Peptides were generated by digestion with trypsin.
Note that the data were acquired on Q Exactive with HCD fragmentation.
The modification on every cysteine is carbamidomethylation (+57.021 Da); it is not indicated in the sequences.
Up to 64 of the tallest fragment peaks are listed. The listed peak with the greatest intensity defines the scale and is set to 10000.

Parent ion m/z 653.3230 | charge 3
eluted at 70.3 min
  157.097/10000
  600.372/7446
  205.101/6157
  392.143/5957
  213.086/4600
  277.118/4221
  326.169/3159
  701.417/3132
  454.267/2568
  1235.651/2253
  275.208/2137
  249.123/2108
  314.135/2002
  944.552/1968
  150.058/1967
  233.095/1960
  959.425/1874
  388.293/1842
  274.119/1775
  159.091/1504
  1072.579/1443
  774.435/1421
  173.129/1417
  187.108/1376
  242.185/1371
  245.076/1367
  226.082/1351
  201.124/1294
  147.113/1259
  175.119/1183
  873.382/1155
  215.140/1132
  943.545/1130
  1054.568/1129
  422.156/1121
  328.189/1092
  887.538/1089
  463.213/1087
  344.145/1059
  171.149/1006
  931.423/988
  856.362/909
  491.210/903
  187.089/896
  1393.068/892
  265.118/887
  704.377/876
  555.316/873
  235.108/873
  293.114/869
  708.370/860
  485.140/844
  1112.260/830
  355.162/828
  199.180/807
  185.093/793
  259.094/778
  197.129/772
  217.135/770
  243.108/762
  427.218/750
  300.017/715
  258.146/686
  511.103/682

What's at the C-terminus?
Lysine (K).

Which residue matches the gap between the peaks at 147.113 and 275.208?
Here the gap is 128.095, a match for lysine (K) with its residue mass of 128.095.

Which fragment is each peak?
[(147.11, "y1+ +K"), (275.21, "y2+ +K"), (388.29, "y3+ +L"), (600.37, "y5+ +PD"), (701.42, "y6+ +T"), (943.55, "y8+ +EL"), (1072.58, "y9+ +E"), (1235.65, "y10+ +Y"), (233.10, "b2+ +TM"), (1054.57, "y9-H2O+"), (205.10, "a2+"), (314.14, "int(TPD)"), (326.17, "int(PDL)"), (344.15, "int(EDV)"), (392.14, "int(FED)"), (422.16, "int(YEE)"), (427.22, "int(LTPD)"), (454.27, "int(PDLK)"), (491.21, "int(FEDV)")]

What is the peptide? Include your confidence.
{"TMFEDVYEELTPDLKK": 0.99}